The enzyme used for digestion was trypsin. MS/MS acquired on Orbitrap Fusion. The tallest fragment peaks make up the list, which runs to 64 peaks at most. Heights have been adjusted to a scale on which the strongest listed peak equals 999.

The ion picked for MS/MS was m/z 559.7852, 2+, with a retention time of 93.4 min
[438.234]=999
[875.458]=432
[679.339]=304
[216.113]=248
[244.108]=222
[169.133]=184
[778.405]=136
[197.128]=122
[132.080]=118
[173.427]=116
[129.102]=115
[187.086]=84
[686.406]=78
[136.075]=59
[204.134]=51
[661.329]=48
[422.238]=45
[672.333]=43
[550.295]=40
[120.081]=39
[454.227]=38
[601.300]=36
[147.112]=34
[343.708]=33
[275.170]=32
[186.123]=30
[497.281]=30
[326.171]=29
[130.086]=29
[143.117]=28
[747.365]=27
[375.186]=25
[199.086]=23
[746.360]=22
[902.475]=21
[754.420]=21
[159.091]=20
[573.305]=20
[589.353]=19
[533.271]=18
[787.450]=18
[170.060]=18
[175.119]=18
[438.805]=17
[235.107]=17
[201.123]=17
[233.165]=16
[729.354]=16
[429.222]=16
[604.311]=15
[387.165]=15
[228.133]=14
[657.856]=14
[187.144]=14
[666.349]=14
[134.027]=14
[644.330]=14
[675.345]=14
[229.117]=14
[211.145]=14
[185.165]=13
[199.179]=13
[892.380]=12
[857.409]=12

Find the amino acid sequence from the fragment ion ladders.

The precursor m/z of 559.7852 at charge 2+ translates to a neutral mass of 1117.556 Da.

y ions in order from the C-terminus, measured from water plus a proton (19.018):
y1 147.112: +128.094 = K
y2 204.134: +57.022 = G
y3 275.170: +71.036 = A
y4 422.238: +147.068 = F
y5 550.295: +128.057 = Q
y6 679.339: +129.044 = E
y7 778.405: +99.066 = V
y8 875.458: +97.053 = P
Whole peptide (MH+) minus the last y ion: 243.11 = tentatively D + K, or D + Q, or E + N, or G + W, order unknown

Sequence with mass gaps: [243.11 Da]PVEQFAGK.

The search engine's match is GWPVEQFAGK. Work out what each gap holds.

- GW: calculated 243.101, observed 243.11
Calculated mass 1117.556 Da; observed 1117.556 Da.

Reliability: very high
Ion assignments:
imm F	120.081
y1-H2O+	129.102
y1-NH3+	130.086
y1+	147.112
imm W	159.091
PV-CO internal	169.133
y2-H2O+	186.123
PV internal	197.128
VE-CO internal	201.123
y2+	204.134
a2+	216.113
VE internal	229.117
b2+	244.108
y3+	275.170
PVE internal	326.171
y4+	422.238
y8++	438.234
PVEQ internal	454.227
y5-NH3+	533.271
y5+	550.295
PVEQF internal	601.300
y6-H2O+	661.329
PVEQFA internal	672.333
y6+	679.339
y7+	778.405
y8+	875.458